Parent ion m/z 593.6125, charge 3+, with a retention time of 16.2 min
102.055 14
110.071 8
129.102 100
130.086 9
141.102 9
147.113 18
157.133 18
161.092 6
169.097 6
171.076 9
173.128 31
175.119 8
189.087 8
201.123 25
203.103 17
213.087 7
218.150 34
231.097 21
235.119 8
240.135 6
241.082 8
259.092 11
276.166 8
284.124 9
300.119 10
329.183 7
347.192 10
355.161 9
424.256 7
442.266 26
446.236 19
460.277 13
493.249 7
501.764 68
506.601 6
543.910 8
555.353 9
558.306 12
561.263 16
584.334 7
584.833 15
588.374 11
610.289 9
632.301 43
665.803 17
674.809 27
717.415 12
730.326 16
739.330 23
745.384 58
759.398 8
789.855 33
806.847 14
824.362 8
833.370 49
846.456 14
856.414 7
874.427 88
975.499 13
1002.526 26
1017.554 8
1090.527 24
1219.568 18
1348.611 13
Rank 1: ISTEEEDEEEKLEAK
Probability: 99%
Lower-ranked matches: none
PTMs: none; Formula: C73H119N17O34; Theoretical neutral mass: 1777.8105 Da; Intensity explained: 48%; Species: Akkermansia muciniphila
Matched peaks: 147.113 [y1] | 218.150 [y2] | 347.192 [y3] | 460.277 [y4] | 588.374 [y5] | 717.415 [y6] | 846.456 [y7] | 975.499 [y8] | 1090.527 [y9] | 1219.568 [y10] | 610.289 [y10^2] | 1348.611 [y11] | 674.809 [y11^2] | 739.330 [y12^2] | 789.855 [y13^2] | 833.370 [y14^2] | 201.123 [b2] | 129.102 [y1-H2O] | 130.086 [y1-NH3] | 329.183 [y3-H2O] | 442.266 [y4-H2O] | 665.803 [y11-H2O^2] | 730.326 [y12-H2O^2] | 824.362 [y14-H2O^2] | 173.128 [a2] | 102.055 [imm(E)]

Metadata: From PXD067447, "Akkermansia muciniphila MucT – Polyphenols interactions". Biological source: Akkermansia muciniphila ATCC BAA-835. Conditions of this sample: strain: MucT (ATCC BAA-835); material: cells; medium: basal medium; treatment: vehicle control; time: 21 h. Digestion protease: trypsin. Spectra were acquired by HCD fragmentation; the instrument was Orbitrap Exploris 480.